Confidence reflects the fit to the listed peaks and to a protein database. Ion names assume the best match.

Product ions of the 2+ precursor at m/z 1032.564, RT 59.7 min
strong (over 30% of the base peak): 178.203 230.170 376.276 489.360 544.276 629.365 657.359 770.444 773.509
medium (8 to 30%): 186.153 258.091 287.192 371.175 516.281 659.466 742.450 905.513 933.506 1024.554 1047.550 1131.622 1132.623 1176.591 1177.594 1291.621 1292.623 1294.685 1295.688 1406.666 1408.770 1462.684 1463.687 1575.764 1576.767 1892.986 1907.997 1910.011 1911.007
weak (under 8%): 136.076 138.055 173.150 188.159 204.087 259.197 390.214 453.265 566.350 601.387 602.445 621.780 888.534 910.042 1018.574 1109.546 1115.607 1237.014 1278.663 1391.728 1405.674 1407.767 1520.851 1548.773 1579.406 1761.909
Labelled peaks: 136.076 [immonium Y]; 230.170 [cleaved tag]; 258.091 [int PC[+57.0215]]; 259.197 [a1]; 287.192 [b1]; 371.175 [int PC[+57.0215]I]; 376.276 [y1]; 489.360 [y2]; 516.281 [a3]; 544.276 [b3]; 602.445 [y3]; 629.365 [a4]; 657.359 [b4]; 659.466 [y4]; 742.450 [a5]; 770.444 [b5]; 773.509 [y5]; 888.534 [y6]; 905.513 [a6]; 933.506 [b6]; 1047.550 [b7]; 1131.622 [y8]; 1132.623 [y8 M+1]; 1176.591 [b8]; 1177.594 [b8 M+1]; 1291.621 [b9]; 1292.623 [b9 M+1]; 1294.685 [y9]; 1295.688 [y9 M+1]; 1405.674 [b10]; 1407.767 [y10]; 1408.770 [y10 M+1]; 1462.684 [b11]; 1520.851 [y11]; 1575.764 [b12]; 1576.767 [b12 M+1]
Shortlist:
  [+229.1629]-GPC[+57.0215]IIYNEDNGIIK[+229.1629] [0.99]
PTMs: a TMT 6/10/11-plex tag on the N-terminus, carbamidomethylation on C3 and a TMT 6/10/11-plex tag on K14; Formula: C86[13C]8H152N20[15N]2O27S; Calculated monoisotopic mass: 2063.1127 Da; Species: Mus musculus; Residues the ladder does not order: P2-C3

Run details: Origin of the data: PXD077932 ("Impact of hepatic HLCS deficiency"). The material is from Mus musculus. Digestion was done with trypsin. Instrument: Orbitrap Fusion Lumos (fragmentation by HCD).